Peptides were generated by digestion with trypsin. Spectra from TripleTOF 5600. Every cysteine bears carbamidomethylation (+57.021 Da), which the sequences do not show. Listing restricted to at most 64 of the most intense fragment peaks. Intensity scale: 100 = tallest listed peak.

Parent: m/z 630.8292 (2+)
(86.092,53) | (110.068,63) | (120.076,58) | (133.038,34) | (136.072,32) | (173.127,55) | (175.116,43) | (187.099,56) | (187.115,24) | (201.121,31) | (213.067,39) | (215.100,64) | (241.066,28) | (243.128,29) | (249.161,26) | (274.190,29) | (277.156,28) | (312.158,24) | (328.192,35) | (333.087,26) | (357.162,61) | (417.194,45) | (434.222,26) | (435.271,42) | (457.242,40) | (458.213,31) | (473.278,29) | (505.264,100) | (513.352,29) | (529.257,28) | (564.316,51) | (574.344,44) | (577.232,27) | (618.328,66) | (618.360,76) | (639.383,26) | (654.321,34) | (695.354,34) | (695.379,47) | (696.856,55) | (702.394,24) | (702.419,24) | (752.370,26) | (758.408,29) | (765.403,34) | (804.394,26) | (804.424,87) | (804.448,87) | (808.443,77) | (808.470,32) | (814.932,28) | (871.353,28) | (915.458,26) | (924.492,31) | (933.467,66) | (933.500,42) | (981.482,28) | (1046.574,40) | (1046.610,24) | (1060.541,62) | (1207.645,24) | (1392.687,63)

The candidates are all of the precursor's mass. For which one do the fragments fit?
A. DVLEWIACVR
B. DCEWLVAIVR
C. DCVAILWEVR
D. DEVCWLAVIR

A
Count of matched b and y ions: 9 for A, 2 for B, 3 for C and 1 for D.

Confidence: 99%
Identified fragments: y1 at 175.116 | b2 at 215.100 | y2 at 274.190 | b3 at 328.192 | y3-NH3 at 417.194 | y3 at 434.222 | y4 at 505.264 | y9-H2O^2 at 564.316 | y5 at 618.328 | y6 at 804.424 | y7-H2O at 915.458 | y7 at 933.467